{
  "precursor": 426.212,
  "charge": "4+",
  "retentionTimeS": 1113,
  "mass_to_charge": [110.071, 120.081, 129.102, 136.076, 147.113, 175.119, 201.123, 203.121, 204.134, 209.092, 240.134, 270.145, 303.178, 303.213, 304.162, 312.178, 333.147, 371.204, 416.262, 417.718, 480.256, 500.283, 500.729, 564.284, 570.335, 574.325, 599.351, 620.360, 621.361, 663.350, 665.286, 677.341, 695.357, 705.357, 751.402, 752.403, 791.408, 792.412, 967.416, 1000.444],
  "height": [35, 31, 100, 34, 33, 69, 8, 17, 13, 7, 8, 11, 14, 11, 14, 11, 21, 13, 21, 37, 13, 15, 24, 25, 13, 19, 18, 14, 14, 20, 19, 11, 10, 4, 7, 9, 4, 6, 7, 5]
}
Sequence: LRYHDEADQSALQR
Assignment confidence: fairly confident, 90%
Other contenders: n/a
Modifications: none | Chemical formula: C71H112N24O25 | Bonds covered: 5 of 13 | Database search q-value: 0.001 | Taxon: Homo sapiens | Residues the ladder does not order: L1-D8, S10-A11
Annotated peaks: H immonium at 110.071 | Y immonium at 136.076 | y1 at 175.119 | y2 at 303.178 | y3 at 416.262 | b8(2+) at 500.729 | y5 at 574.325 | b8 at 1000.444

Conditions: Species of origin: Homo sapiens. Digestion protease: trypsin. The fragments were produced by HCD.